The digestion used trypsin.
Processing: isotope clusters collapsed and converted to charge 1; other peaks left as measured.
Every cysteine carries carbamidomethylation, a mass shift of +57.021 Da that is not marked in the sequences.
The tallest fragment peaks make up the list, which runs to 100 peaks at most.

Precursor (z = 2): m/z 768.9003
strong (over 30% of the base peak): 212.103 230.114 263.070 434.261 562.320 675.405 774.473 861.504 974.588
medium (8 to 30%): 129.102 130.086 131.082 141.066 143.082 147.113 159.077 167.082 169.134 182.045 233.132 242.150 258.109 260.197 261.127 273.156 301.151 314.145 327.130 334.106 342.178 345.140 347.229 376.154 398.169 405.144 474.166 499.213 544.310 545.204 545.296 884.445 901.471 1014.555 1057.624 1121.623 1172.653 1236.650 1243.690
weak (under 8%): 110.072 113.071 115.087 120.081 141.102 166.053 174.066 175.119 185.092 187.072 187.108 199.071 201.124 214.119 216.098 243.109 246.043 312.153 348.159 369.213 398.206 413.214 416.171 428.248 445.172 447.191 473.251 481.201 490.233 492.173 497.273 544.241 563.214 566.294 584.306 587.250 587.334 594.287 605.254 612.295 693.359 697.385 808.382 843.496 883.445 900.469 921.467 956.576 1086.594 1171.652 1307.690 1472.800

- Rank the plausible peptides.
  ASAADM(ox)LSVIQSSLK
Chance of being right: 0.99

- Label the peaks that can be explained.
  861.504 -> y8+, 212.103 -> b3-H2O+, 675.405 -> y6+, 974.588 -> y9+, 434.261 -> y4+, 562.320 -> y5+, 230.114 -> b3+, 774.473 -> y7+, 263.070 -> int(DM(ox)), 334.106 -> int(ADM(ox)), 147.113 -> y1+, 159.077 -> b2+, 1172.653 -> y11-CH4SO+, 258.109 -> int(AAD), 233.132 -> int(M(ox)L-CO), 347.229 -> y3+, 1057.624 -> y10-CH4SO+, 545.296 -> y5-NH3+, 129.102 -> y1-H2O+, 1236.650 -> y11+, 141.066 -> b2-H2O+, 1243.690 -> y12-CH4SO+, 131.082 -> a2+, 260.197 -> y2+, 130.086 -> y1-NH3+, 261.127 -> int(M(ox)L), 301.151 -> b4+, 398.169 -> b5-H2O+, 376.154 -> int(DM(ox)L), 1121.623 -> y10+, 405.144 -> int(AADM(ox)), 242.150 -> int(IQ), 499.213 -> b6-CH4SO+, 273.156 -> a4+, 345.140 -> int(SAAD), 544.310 -> y5-H2O+, 143.082 -> int(AA), 545.204 -> b6-H2O+, 612.295 -> b7-CH4SO+, 1307.690 -> y12+, 563.214 -> b6+, 115.087 -> int(AA-CO), 216.098 -> int(QS), 447.191 -> int(ADM(ox)L), 956.576 -> y9-H2O+, 428.248 -> int(SVIQ), 187.108 -> int(SV), 348.159 -> int(M(ox)LS), 843.496 -> y8-H2O+, 187.072 -> int(AD), 201.124 -> int(LS)

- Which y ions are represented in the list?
  y1, y2, y3, y4, y5, y6, y7, y8, y9, y10, y11 and y12.